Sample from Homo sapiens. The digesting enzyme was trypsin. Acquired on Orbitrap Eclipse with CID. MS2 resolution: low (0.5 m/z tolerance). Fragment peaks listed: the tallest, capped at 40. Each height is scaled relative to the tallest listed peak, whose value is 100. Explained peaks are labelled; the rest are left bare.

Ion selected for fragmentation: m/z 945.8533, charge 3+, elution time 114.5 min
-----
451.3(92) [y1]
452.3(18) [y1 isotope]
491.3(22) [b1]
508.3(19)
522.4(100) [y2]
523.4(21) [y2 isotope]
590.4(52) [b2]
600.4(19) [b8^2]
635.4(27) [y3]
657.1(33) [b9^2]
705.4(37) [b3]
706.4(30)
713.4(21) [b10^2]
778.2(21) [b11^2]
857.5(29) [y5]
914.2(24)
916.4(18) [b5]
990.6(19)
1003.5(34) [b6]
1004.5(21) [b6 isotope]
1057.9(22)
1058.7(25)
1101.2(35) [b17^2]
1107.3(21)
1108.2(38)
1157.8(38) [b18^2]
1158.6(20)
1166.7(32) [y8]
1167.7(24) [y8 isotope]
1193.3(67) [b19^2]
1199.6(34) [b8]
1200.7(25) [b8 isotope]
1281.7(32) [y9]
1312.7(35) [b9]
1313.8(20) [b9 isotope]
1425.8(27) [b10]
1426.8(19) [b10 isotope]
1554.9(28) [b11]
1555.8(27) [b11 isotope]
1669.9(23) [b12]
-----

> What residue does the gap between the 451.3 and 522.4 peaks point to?
Spacing 71.1 -> alanine (A), residue mass 71.0.

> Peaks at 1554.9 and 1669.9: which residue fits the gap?
The peaks are 115.0 apart, matching aspartate (D) with residue mass 115.0.

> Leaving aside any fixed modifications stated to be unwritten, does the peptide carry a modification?
Yes, the peptide is modified: a TMTpro tag on the N-terminus, trioxidation on C16 and a TMTpro tag on K20.

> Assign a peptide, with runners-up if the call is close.
[TMTpro]-WVDPNSPVLLEDPVLC[Trioxidation]ALAK[TMTpro] (probable, 90%)

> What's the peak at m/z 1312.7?
m/z 1312.7 is labelled b9, which refers to the first 9 residues (WVDPNSPVL), charge 1+.

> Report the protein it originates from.
Aldo-keto reductase family 1 member C1 (AKR1C1, Q04828), residues 227 to 246; it is shared, with other genes numbering 3.

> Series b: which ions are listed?
b1, b2, b3, b5, b6, b8, b9, b10, b11, b12, b17, b18 and b19.

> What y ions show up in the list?
y1, y2, y3, y5, y8 and y9.